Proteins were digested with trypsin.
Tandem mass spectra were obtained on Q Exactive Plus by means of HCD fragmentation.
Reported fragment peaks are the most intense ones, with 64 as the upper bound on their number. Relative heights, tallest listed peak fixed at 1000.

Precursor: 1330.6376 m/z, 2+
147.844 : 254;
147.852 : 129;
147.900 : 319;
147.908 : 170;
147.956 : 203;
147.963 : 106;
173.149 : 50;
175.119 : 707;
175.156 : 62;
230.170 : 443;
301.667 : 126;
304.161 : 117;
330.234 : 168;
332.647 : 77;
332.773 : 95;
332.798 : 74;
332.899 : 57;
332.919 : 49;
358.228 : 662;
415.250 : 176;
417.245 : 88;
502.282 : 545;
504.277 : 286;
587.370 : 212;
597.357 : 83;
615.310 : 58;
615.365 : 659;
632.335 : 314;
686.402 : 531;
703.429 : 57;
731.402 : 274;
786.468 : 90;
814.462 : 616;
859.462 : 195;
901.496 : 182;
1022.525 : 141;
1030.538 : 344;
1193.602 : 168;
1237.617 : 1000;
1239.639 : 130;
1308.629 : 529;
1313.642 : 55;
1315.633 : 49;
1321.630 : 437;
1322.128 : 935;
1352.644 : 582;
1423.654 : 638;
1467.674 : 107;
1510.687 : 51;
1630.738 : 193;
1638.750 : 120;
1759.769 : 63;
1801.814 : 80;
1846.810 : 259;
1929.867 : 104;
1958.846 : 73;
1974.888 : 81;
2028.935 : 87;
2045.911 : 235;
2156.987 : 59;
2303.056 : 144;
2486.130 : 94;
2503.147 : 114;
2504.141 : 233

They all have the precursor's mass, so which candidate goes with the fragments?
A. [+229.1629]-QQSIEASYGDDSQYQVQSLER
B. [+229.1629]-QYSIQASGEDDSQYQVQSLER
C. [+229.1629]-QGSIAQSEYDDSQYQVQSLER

(C)
Looking at matched b and y ions, we get 25 for A, 23 for B and 35 for C.

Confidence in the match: 99%
Peak identities:
mz,ion
175.119,y1
230.170,whole tag
304.161,y2
330.234,a1
358.228,b1
415.250,b2
417.245,y3
502.282,b3
504.277,y4
587.370,a4
597.357,b4-H2O
615.310,y5-NH3
615.365,b4
632.335,y5
686.402,b5
731.402,y6
786.468,a6
814.462,b6
859.462,y7
901.496,b7
1022.525,y8
1030.538,b8
1193.602,b9
1237.617,y10
1308.629,b10
1321.630,precursor-H2O^2
1322.128,precursor-NH3^2
1352.644,y11
1423.654,b11
1467.674,y12
1510.687,b12
1630.738,y13
1638.750,b13
1759.769,y14
1801.814,b14
1846.810,y15
1929.867,b15
1974.888,y16
2028.935,b16
2045.911,y17
2156.987,b17
2303.056,y20
2486.130,b20